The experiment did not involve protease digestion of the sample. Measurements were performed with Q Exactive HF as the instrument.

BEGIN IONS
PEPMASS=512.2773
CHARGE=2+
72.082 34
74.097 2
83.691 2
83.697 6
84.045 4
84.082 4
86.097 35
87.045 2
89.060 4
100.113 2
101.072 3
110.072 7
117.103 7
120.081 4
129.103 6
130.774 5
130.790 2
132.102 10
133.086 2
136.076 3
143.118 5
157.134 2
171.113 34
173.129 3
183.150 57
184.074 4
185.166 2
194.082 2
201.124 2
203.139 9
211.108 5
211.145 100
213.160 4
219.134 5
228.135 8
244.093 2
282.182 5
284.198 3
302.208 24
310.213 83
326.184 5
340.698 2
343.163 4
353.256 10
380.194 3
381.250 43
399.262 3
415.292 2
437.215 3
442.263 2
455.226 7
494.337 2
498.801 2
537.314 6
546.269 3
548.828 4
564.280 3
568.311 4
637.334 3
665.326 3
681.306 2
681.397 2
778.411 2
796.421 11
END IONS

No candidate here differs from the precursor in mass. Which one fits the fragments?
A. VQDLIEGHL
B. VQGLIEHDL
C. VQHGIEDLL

Candidate A. A count of matched b and y ions gives 8 for A, 3 for B and 3 for C.

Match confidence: 99%
Ions assigned:
| m/z | ion |
|---|---|
| 86.097 | immonium L/I |
| 72.082 | immonium V |
| 796.421 | y7 |
| 132.102 | y1 |
| 228.135 | b2 |
| 455.226 | y4 |
| 110.072 | immonium H |
| 211.108 | b2-NH3 |
| 326.184 | y3 |
| 568.311 | y5 |
| 343.163 | b3 |
| 84.045 | immonium E-H2O |
| 101.072 | immonium Q |
| 437.215 | y4-H2O |
| 681.397 | y6 |
| 778.411 | y7-H2O |